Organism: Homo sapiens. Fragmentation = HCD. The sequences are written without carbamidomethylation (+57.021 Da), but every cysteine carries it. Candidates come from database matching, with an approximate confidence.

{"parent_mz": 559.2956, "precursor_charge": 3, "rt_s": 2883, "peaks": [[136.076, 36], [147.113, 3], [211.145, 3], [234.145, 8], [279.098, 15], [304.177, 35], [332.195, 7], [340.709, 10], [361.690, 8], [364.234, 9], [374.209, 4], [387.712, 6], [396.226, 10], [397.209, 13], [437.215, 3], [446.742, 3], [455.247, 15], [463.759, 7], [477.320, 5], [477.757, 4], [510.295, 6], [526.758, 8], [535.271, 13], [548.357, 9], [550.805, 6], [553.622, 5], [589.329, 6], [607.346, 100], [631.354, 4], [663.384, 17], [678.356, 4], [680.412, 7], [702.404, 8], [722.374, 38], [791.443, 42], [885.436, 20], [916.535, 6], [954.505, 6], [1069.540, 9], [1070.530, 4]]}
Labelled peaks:
- y1 +K, 147.113
- y2 +S, 234.145
- y3 +Y, 397.209
- y4 +L, 510.295
- y5 +P, 607.346
- y5^2, 304.177
- y6 +D, 722.374
- y6^2, 361.690
- y7 +Y, 885.436
- b3 +ILH, 364.234
- b4 +L, 477.320
- b5 +A, 548.357
- b6 +D, 663.384
- b6^2, 332.195
- b7 +Q, 791.443
- b7^2, 396.226
- b8 +Y, 954.505
- b8^2, 477.757
- b9 +D, 1069.540
- b9^2, 535.271
- b7-NH3^2, 387.712
- b9-NH3^2, 526.758
- precursor-NH3^3, 553.622
- internal PL, 211.145
- internal YD, 279.098
- internal PLY, 374.209
- internal HLAD, 437.215
- Imm-Y, 136.076
Peptide call: ILHLADQYDPLYSK (confident)
Elemental formula: C78H118N18O23
Monoisotopic mass: 1674.8617 Da
Error: +1.9 ppm
Share of listed intensity explained: 85%
Cleavages seen: 11 of 13
From protein: Volume-regulated anion channel subunit LRRC8B (LRRC8B, Q6P9F7)
Position in protein: 369-382
Species: Homo sapiens
Stretches of unproven order: I1-H3